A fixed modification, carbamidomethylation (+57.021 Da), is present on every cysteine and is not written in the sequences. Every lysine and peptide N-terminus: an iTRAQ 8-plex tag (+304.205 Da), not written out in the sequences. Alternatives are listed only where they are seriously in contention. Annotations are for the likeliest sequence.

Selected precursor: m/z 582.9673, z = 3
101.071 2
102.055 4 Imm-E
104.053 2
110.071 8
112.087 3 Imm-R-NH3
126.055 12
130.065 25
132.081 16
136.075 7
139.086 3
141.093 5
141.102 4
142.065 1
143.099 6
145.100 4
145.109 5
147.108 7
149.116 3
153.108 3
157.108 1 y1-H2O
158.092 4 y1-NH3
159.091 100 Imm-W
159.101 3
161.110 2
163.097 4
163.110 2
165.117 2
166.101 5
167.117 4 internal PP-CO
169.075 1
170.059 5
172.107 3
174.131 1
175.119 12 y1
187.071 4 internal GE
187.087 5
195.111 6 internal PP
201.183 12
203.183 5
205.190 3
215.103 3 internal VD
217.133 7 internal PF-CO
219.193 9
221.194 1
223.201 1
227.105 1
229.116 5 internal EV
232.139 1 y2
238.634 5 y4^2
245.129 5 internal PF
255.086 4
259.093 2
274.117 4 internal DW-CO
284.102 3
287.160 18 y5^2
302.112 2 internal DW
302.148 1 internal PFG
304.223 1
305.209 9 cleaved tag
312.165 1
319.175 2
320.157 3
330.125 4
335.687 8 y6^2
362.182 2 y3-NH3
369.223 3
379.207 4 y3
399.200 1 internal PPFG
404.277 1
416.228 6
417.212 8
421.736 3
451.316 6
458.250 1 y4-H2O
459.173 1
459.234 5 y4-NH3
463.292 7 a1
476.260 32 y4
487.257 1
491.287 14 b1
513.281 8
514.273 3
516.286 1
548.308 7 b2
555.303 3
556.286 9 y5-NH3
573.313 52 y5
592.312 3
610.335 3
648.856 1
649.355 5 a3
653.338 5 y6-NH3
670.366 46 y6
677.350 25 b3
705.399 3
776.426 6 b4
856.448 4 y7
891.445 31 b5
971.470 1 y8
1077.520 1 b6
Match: WGEVDWPPPFGR (prob. 99%)
Chemical formula: C77[13C]7H115N20[15N]O20
Calculated mass: 1745.8832 Da
Explained intensity: 65%
Backbone bonds with an ion: 11 of 11
Precursor neutral mass: 1745.880 Da

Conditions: In terms of species, the sample is from Prorocentrum donghaiense. Sample details: material: cells; medium: K medium in filtered seawater (30 psu); itraq mix: 19, 22, 25 and 28 °C, two biological replicates each. The protease here was trypsin. The mass spectrometer used was Q Exactive, with HCD as the fragmentation method.